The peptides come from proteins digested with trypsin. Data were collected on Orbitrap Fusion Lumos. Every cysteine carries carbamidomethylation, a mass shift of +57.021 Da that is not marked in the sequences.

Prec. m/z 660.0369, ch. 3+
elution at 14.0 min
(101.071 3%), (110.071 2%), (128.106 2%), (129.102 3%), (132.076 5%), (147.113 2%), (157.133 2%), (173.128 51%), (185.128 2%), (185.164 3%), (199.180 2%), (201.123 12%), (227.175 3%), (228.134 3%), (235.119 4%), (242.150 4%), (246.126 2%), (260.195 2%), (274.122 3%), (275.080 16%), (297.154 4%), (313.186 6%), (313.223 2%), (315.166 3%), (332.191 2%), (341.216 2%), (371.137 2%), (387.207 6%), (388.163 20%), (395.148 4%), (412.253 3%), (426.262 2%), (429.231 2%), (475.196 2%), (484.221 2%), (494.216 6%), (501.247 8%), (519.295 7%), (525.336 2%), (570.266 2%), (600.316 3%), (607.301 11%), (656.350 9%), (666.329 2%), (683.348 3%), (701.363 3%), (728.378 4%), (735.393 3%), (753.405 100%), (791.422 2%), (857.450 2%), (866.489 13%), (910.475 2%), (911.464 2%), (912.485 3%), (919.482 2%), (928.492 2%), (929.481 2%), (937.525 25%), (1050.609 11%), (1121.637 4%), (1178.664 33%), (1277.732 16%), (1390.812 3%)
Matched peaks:
110.071 → immonium H
129.102 → y1-H2O
147.113 → y1
157.133 → internal-AI-CO
173.128 → a2
185.128 → internal-AI
199.180 → internal-LL-CO
201.123 → b2
227.175 → internal-LL
228.134 → internal-VGA
235.119 → internal-PH
242.150 → internal-GAI
246.126 → internal-CL-CO
260.195 → y2
274.122 → internal-CL
275.080 → internal-NC
297.154 → b3-H2O
313.186 → internal-GAIA
315.166 → b3
341.216 → internal-LVGA
387.207 → internal-CLL
388.163 → internal-NCL
395.148 → internal-PHC
475.196 → b4
494.216 → internal-PHCV
501.247 → internal-NCLL
519.295 → y4
570.266 → b5-H2O
607.301 → internal-PHCVL
656.350 → y5
683.348 → b6-H2O
701.363 → b6
753.405 → y6
857.450 → b8
866.489 → y7
910.475 → b9-H2O
911.464 → b9-NH3
928.492 → b9
937.525 → y8
1050.609 → y9
1121.637 → y10
1178.664 → y11
1277.732 → y12
1390.812 → y13
Hits:
* TVNCLLVGAIAIPHCVLK, probability 0.99
Mods: only the fixed ones
Molecular formula: C88H152N24O23S2
Monoisotopic mass: 1977.0904 Da
Error: -0.8 ppm
Intensity explained: 89%
Cleavages seen: 15 of 17
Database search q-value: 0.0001
Precursor neutral mass: 1977.089 Da
Residues the ladder does not order: T1-V2, C15-V16